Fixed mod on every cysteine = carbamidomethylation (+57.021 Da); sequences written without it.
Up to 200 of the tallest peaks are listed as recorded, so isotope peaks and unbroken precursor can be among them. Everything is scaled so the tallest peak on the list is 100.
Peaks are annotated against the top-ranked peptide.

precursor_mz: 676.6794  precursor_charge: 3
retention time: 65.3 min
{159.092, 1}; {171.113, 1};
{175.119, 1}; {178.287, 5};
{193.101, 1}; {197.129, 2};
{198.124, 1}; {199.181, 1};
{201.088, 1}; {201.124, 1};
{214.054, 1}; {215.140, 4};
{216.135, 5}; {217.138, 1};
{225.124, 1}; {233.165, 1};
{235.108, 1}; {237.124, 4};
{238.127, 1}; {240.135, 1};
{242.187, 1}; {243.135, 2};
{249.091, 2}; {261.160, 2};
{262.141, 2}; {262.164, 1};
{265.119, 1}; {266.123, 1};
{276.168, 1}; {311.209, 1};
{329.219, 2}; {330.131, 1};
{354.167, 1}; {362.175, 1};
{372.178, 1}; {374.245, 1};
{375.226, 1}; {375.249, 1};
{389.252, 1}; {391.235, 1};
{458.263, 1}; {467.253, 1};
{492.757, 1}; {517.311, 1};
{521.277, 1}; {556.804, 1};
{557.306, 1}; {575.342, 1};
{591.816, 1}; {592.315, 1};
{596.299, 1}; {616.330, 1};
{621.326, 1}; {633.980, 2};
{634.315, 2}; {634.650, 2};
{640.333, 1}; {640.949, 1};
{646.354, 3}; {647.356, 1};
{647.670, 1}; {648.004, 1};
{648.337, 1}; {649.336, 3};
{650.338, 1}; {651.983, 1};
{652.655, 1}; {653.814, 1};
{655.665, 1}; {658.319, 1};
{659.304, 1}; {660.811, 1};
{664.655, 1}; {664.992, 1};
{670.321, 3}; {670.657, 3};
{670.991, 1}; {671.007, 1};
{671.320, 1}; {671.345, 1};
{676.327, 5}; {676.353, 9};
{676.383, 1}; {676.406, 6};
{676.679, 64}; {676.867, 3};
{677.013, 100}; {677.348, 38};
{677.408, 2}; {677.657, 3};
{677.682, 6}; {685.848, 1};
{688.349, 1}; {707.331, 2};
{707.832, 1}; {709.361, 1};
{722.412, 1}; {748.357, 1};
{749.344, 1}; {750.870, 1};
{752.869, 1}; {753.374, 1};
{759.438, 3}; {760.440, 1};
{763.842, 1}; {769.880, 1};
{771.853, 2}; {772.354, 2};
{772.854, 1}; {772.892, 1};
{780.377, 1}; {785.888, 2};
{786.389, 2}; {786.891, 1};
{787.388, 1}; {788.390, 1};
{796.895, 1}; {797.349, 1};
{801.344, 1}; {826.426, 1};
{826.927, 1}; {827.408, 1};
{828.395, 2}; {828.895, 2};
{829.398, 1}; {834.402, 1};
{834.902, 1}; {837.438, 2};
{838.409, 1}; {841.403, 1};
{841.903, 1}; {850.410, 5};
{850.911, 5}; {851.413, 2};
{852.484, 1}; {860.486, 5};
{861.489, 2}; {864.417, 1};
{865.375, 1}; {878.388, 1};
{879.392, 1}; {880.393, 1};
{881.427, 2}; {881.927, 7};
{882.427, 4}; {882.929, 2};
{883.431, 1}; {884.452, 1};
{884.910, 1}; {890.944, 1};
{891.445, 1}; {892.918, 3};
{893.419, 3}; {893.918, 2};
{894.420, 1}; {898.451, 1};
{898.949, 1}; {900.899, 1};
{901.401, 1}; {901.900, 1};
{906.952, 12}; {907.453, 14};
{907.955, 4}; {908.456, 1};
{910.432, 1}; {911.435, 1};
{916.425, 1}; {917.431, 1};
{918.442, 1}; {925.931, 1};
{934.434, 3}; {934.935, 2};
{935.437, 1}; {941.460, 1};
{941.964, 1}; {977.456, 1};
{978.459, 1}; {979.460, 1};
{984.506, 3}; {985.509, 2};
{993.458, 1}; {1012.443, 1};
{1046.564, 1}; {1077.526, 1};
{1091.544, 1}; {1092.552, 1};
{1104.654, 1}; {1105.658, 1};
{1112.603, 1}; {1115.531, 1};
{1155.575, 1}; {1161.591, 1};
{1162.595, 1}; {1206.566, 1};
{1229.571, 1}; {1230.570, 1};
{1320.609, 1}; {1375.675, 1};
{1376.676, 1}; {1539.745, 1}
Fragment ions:
ion	m/z
b2-H2O	198.124
b2	216.135
b2 13C	217.138
y2	262.141
b3-H2O	311.209
b3	329.219
EAE internal	330.131
y3	375.226
b4	458.263
y8^2+	492.757
y9^2+	556.804
y9^2+ 13C	557.306
y5	575.342
b10^2+	596.299
y10^2+	621.326
b6-H2O	640.333
y16^3+	647.670
y16^3+ 13C	648.004
y16^3+ 13C2	648.337
b11^2+	653.814
parent-NH3^3+	671.007
parent-NH3^3+ 13C	671.345
parent^3+	676.679
parent^3+ 13C	677.013
parent^3+ 13C2	677.348
parent^3+ 13C3	677.682
y11^2+	685.848
y6	722.412
y13^2+	785.888
y13^2+ 13C	786.389
y13^2+ 13C2	786.891
y13^2+ 13C3	787.388
b14^2+	827.408
y7	837.438
y14-H2O^2+	841.403
y14-NH3^2+	841.903
y14^2+	850.410
y14^2+ 13C	850.911
y14^2+ 13C2	851.413
y15^2+	906.952
y15^2+ 13C	907.453
y15^2+ 13C2	907.955
y15^2+ 13C3	908.456
b8	916.425
b8 13C	917.431
b16^2+	941.460
b16^2+ 13C	941.964
y8	984.506
y8 13C	985.509
y9	1112.603
Sequence: SKIEAEEEKFDFSILDK, secure
PTMs: none | Precursor error: +3.2 ppm | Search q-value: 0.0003 | Protein: tRNA sulfurtransferase (thiI, Q8XE74) | Protein positions: 358-374 | Taxon: Escherichia coli | Measured neutral mass: 2027.016 Da

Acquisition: Sample origin: Escherichia coli. Conditions of this sample: fraction: peptide SEC fraction 10. Proteolysis: trypsin. Instrument: Orbitrap Fusion Lumos (fragmentation by HCD).